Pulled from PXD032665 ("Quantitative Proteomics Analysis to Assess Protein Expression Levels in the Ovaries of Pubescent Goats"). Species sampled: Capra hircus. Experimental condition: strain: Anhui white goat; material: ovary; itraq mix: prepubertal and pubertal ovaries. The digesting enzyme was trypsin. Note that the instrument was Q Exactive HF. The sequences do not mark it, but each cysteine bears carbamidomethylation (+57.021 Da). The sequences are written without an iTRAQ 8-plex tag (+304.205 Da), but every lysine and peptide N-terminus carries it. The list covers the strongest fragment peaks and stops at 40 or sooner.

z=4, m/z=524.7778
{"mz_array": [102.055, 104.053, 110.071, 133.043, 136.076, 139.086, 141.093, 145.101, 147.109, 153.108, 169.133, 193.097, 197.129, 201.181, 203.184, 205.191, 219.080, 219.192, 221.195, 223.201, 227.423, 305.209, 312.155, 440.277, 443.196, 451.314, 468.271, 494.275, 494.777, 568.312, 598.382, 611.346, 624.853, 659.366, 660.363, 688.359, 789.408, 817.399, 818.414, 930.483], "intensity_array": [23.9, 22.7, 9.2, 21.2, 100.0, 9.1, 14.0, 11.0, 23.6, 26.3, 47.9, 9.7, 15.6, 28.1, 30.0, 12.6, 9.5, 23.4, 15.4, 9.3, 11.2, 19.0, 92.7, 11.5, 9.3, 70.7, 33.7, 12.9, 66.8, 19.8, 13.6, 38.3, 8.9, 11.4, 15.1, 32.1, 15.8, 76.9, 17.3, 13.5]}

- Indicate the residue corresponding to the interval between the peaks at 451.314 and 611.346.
  gap=160.032; residue=cysteine (C) with carbamidomethylation; residue mass=160.031

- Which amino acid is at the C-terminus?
  Lysine, K.

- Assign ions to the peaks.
  451.314 y1, 611.346 y2, 468.271 b1, 688.359 b3, 817.399 b4, 930.483 b5, 440.277 a1, 660.363 a3, 789.408 a4, 312.155 int(PVD), 443.196 int(PVDM), 102.055 immonium E, 104.053 immonium M, 133.043 immonium C(cam), 136.076 immonium Y, 305.209 tag ion

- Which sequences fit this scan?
  #1 YGYEIPVDMLCK, near certain

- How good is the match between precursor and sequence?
  theoretical_mz=524.7809; error=-5.8 ppm.

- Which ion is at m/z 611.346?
  m/z 611.346: y2, the last 2 residues (CK), charge 1+.